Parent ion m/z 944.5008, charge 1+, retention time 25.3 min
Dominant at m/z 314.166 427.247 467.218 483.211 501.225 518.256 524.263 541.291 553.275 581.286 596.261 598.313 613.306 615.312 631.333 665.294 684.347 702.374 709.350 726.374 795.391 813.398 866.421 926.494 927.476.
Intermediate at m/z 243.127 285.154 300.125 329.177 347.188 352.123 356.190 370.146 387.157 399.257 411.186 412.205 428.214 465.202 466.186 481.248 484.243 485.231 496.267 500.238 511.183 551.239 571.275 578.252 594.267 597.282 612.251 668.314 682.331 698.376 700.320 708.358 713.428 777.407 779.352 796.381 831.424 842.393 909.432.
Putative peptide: IEAINGQSL (prob. 99%)
Mass error: -4.2 ppm; Matched intensity: 63%; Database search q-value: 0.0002; Source protein: PDZ domain-containing protein GIPC1 (GIPC1, O14908); Location: 178-186; Protein's organism: Homo sapiens; Order not fixed by the main ion series: none
Assigned peaks:
- 926.494: p-H2O
- 518.256: y5
- 726.374: b7
- 813.398: b8
- 524.263: b5-NH3
- 795.391: b8-H2O
- 613.306: y6-H2O
- 314.166: b3
- 709.350: b7-NH3
- 598.313: b6
- 541.291: b5
- 581.286: b6-NH3
- 702.374: y7
- 631.333: y6
- 501.225: y5-NH3
- 427.247: b4
- 927.476: p-NH3
- 684.347: y7-H2O
- 387.157: internal NGQS
- 399.257: a4
- 796.381: b8-NH3
- 500.238: y5-H2O
- 698.376: a7
- 708.358: b7-H2O
- 428.214: internal EAIN
- 356.190: internal AING
- 831.424: y8
- 243.127: b2
- 300.125: internal NGQ
- 347.188: y3
- 329.177: y3-H2O
- 285.154: internal ING

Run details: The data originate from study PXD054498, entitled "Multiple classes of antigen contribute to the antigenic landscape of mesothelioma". Source organism: Homo sapiens. Pleural effusion cells lysed; HLA class I complexes immunoprecipitated with W6/32 on Protein A resin, eluted with 10% acetic acid, filtered through a 5 kDa cutoff; Evosep One Whisper 20 SPD, timsTOF Pro 2 DDA with iRT peptides. Recorded for this sample: material: pleural effusion cells; clinical group: epithelioid malignant pleural mesothelioma; extract: HLA class I peptides (W6/32 immunoprecipitation). No protease digestion was performed before the peptides were measured. Data acquired on Bruker Daltonics timsTOF series.